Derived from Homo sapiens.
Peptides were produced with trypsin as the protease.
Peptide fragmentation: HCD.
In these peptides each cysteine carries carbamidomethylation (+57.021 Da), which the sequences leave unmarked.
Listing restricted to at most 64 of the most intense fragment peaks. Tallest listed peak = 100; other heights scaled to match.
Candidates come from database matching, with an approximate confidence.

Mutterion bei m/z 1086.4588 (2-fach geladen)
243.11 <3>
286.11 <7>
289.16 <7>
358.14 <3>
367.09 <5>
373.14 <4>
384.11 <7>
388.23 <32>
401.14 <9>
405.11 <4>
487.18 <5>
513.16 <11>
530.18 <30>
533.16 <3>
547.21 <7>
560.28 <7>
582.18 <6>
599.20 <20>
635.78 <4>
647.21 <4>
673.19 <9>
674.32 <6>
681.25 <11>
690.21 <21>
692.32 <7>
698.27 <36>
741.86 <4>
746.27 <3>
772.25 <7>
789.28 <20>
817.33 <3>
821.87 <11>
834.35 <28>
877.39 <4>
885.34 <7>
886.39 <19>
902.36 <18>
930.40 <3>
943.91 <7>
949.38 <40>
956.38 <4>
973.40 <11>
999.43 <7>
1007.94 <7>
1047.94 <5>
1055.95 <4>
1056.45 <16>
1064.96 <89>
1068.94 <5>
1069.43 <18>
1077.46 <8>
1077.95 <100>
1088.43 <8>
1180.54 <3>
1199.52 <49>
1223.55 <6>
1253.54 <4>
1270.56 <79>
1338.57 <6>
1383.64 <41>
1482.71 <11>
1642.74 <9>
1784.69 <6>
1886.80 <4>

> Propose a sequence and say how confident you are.
1) (carb)-NQDECVIALHDCNGDVNR (99%)

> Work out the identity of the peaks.
1077.95 = prec-NH3++, 1270.56 = y11, 1199.52 = y10, 1383.64 = y12, 949.38 = y8, 388.23 = y3, 530.18 = b4, 834.35 = y7, 690.21 = b5, 789.28 = b6, 886.39 = y15++, 902.36 = b7, 973.40 = b8, 1482.71 = y13, 821.87 = y14++, 513.16 = b4-NH3, 401.14 = b3, 1642.74 = y14, 673.19 = b5-NH3, 1077.46 = prec-H2O++, 885.34 = b7-NH3, 1007.94 = y17++, 289.16 = y2, 943.91 = y16++, 286.11 = b2, 692.32 = y12++, 560.28 = y5, 772.25 = b6-NH3, 384.11 = b3-NH3, 1338.57 = b11, 1223.55 = b10, 1784.69 = b15, 674.32 = y6, 1253.54 = y11-NH3, 373.14 = internal-QDE, 635.78 = y11++, 956.38 = b8-NH3, 405.11 = internal-DEC, 877.39 = y15-H2O++, 741.86 = y13++, 1886.80 = y16, 533.16 = internal-QDEC, 817.33 = y7-NH3

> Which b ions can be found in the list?
b2, b3, b4, b5, b6, b7, b8, b10, b11 and b15.

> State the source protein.
Ubiquitin-associated protein 2-like (UBAP2L, Q14157), residues 64 to 81.

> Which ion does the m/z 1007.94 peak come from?
Identity of m/z 1007.94: y17++ - the last 17 residues (QDECVIALHDCNGDVNR), charge 2+.